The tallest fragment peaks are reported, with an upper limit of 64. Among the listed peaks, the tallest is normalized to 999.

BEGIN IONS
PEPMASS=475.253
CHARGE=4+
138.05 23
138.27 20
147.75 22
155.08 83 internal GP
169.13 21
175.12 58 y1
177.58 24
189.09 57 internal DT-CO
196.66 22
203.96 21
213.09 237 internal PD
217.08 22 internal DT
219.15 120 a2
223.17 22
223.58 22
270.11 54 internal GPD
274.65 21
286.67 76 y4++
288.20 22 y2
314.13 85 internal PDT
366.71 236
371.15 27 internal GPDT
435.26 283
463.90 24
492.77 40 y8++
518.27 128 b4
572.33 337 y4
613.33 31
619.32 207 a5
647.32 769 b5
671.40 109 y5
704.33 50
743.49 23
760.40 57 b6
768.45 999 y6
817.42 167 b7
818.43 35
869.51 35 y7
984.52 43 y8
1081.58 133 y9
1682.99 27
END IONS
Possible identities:
#1 FVRDELGPDTPVHFLR: very strong
Modifications: none
Monoisotopic mass: 1896.9846 Da
Share of listed intensity explained: 81%
Backbone bonds with an ion: 11 of 15
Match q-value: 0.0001
From protein: Radical SAM domain protein (NVIE_027250, A0A060HU99)
Location: 242-257
Protein's organism: Nitrososphaera viennensis
Precursor neutral mass: 1896.983 Da
Residues whose order the peaks leave open: F1-D4, H13-F14

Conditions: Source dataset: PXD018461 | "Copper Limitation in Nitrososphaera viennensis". Sampled organism(s): Nitrososphaera viennensis EN76. Recorded for this sample: strain: EN76; material: cells; treatment: copper limitation (TETA chelator); time: 13 days; extract: TRIzol protein extract. The digesting enzyme was trypsin. Acquisition was done on Q Exactive Plus. Fragment m/z values are singly charged equivalents where a charge could be assigned, and as recorded otherwise.